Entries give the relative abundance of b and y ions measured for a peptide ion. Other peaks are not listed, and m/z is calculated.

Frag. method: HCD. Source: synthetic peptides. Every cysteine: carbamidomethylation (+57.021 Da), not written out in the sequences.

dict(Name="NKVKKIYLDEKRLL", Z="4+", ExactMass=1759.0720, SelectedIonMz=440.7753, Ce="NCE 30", data=[(132.102,75,"y_1"),(243.145,119,"b_2"),(265.195,75,"y_4++"),(299.705,75,"b_5++"),(329.716,999,"y_5++"),(342.214,149,"b_3"),(356.247,60,"b_6++"),(387.229,75,"y_6++"),(388.233,30,"y_9+++"),(401.287,194,"y_3"),(430.931,60,"y_10+++"),(437.779,45,"b_7++"),(443.771,179,"y_7++"),(470.309,30,"b_4"),(473.629,75,"y_11+++"),(505.972,30,"b_12+++"),(506.652,224,"y_12+++"),(525.303,522,"y_8++"),(529.382,149,"y_4"),(549.350,209,"y_13+++"),(551.835,432,"b_9++"),(581.845,268,"y_9++"),(598.404,30,"b_5"),(616.356,15,"b_10++"),(645.893,164,"y_10++"),(658.425,89,"y_5"),(709.940,119,"y_11++"),(759.474,30,"y_12++"),(773.452,209,"y_6"),(886.536,134,"y_7"),(1049.599,45,"y_8"),(1162.683,30,"y_9")])

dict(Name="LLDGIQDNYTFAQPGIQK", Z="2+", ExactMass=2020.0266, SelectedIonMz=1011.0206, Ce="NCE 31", data=[(147.113,30,"y_1"),(227.175,80,"b_2"),(275.171,80,"y_2"),(342.202,30,"b_3"),(388.255,20,"y_3"),(399.224,220,"b_4"),(445.277,40,"y_4"),(512.308,30,"b_5"),(542.330,999,"y_5"),(670.388,60,"y_6"),(741.425,100,"y_7"),(755.393,40,"b_7"),(888.494,120,"y_8"),(989.541,160,"y_9"),(1032.500,30,"b_9"),(1152.605,80,"y_10"),(1266.648,50,"y_11"),(1381.675,120,"y_12"),(1509.733,90,"y_13")])

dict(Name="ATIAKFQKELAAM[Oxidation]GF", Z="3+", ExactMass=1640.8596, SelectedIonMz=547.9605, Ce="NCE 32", data=[(166.086,999,"y_1"),(173.092,490,"b_2"),(223.108,819,"y_2"),(286.176,140,"b_3"),(357.213,150,"b_4"),(370.143,210,"y_3"),(441.180,60,"y_4"),(485.308,40,"b_5"),(509.290,50,"b_9++"),(512.217,30,"y_5"),(565.832,40,"b_10++"),(601.351,60,"b_11++"),(632.377,90,"b_6"),(636.869,100,"b_12++"),(643.334,100,"y_11++"),(710.387,20,"b_13++"),(735.395,120,"y_13++"),(738.898,30,"b_14++"),(760.435,90,"b_7"),(785.919,40,"y_14++"),(882.439,40,"y_8"),(888.530,20,"b_8"),(1010.498,20,"y_9"),(1017.573,20,"b_9"),(1130.657,20,"b_10"),(1157.566,50,"y_10"),(1201.694,20,"b_11")])

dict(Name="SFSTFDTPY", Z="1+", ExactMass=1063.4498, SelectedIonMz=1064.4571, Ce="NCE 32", data=[(182.081,30,"y_1"),(235.108,529,"b_2"),(279.134,999,"y_2"),(322.140,140,"b_3"),(380.182,200,"y_3"),(423.187,80,"b_4"),(570.256,40,"b_5"),(685.283,30,"b_6"),(786.330,30,"b_7")])

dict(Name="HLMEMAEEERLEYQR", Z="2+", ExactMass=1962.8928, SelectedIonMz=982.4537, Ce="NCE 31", data=[(175.119,679,"y_1"),(251.150,999,"b_2"),(382.191,190,"b_3"),(466.241,500,"y_3"),(511.233,310,"b_4"),(595.283,90,"y_4"),(642.274,180,"b_5"),(708.367,220,"y_5"),(713.311,180,"b_6"),(727.341,490,"y_11++"),(791.862,120,"y_12++"),(831.369,100,"b_13++"),(842.354,190,"b_7"),(857.382,370,"y_13++"),(864.469,370,"y_6"),(895.398,180,"b_14++"),(913.924,310,"y_14++"),(971.396,350,"b_8"),(993.511,300,"y_7"),(1100.439,150,"b_9"),(1122.554,190,"y_8"),(1256.540,80,"b_10"),(1498.667,330,"b_12"),(1713.757,120,"y_13"),(1789.788,270,"b_14")])

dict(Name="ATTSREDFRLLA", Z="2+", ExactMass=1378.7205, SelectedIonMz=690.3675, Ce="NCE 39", data=[(173.092,220,"b_2"),(203.139,80,"y_2"),(472.324,70,"y_4"),(517.273,90,"b_5"),(532.760,370,"b_9++"),(553.801,100,"y_9++"),(619.393,999,"y_5"),(645.844,120,"b_11++"),(654.849,420,"y_11++"),(734.420,110,"y_6"),(761.342,769,"b_7"),(863.462,140,"y_7"),(908.411,60,"b_8")])

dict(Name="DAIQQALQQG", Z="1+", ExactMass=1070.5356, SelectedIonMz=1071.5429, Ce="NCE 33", data=[(187.071,120,"b_2"),(204.098,180,"y_2"),(300.155,360,"b_3"),(332.156,170,"y_3"),(428.214,470,"b_4"),(445.241,180,"y_4"),(516.278,150,"y_5"),(556.273,370,"b_5"),(627.310,999,"b_6"),(644.336,60,"y_6"),(740.394,340,"b_7"),(868.452,90,"b_8")])

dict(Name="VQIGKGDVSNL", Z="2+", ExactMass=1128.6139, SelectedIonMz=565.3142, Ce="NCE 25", data=[(132.102,50,"y_1"),(228.134,999,"b_2"),(246.145,180,"y_2"),(333.177,80,"y_3"),(341.218,150,"b_3"),(398.240,20,"b_4"),(399.229,20,"b_8++"),(432.245,20,"y_4"),(442.745,20,"b_9++"),(451.751,20,"y_9++"),(499.767,140,"b_10++"),(515.780,90,"y_10++"),(526.335,10,"b_5"),(583.356,20,"b_6"),(604.294,10,"y_6"),(698.383,30,"b_7"),(732.389,20,"y_7"),(789.410,320,"y_8"),(797.452,120,"b_8"),(884.484,180,"b_9"),(902.494,829,"y_9"),(998.527,80,"b_10"),(1030.553,20,"y_10")])

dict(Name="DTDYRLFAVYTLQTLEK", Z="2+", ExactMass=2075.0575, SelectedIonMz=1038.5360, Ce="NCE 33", data=[(147.113,437,"y_1"),(276.155,500,"y_2"),(389.239,312,"y_3"),(490.287,500,"y_4"),(618.346,125,"y_5"),(731.430,187,"y_6"),(832.477,62,"y_7"),(844.420,250,"b_14++"),(872.985,874,"y_14++"),(911.426,125,"b_7"),(981.023,125,"y_16++"),(982.463,437,"b_8"),(995.541,312,"y_8"),(1081.531,999,"b_9"),(1244.595,437,"b_10"),(1345.642,312,"b_11"),(1458.726,437,"b_12"),(1586.785,125,"b_13"),(1687.833,125,"b_14")])

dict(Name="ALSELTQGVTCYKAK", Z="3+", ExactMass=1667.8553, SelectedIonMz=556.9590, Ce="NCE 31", data=[(147.113,60,"y_1"),(185.128,270,"b_2"),(218.150,90,"y_2"),(272.160,20,"b_3"),(335.173,10,"y_5++"),(346.245,60,"y_3"),(385.697,20,"y_6++"),(401.203,20,"b_4"),(463.742,20,"y_8++"),(509.308,50,"y_4"),(527.771,50,"y_9++"),(578.295,300,"y_10++"),(634.837,300,"y_11++"),(669.339,90,"y_5"),(699.358,120,"y_12++"),(742.874,999,"y_13++"),(770.387,460,"y_6"),(799.416,40,"y_14++"),(869.455,90,"y_7"),(926.476,549,"y_8"),(1054.535,170,"y_9"),(1155.583,200,"y_10"),(1268.667,20,"y_11")])

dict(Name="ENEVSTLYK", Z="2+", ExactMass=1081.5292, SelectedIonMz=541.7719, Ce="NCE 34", data=[(147.113,220,"y_1"),(244.093,150,"b_2"),(310.176,569,"y_2"),(373.135,70,"b_3"),(423.260,170,"y_3"),(524.308,180,"y_4"),(611.340,999,"y_5"),(710.408,330,"y_6"),(839.451,180,"y_7"),(953.494,30,"y_8")])

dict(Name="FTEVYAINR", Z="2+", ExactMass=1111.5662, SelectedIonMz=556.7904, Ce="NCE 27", data=[(175.119,30,"y_1"),(249.123,310,"b_2"),(289.162,90,"y_2"),(318.677,40,"y_5++"),(378.166,240,"b_3"),(402.246,150,"y_3"),(473.283,350,"y_4"),(477.234,90,"b_4"),(483.256,30,"y_8++"),(636.346,999,"y_5"),(640.298,10,"b_5"),(735.415,470,"y_6"),(864.457,739,"y_7"),(965.505,140,"y_8")])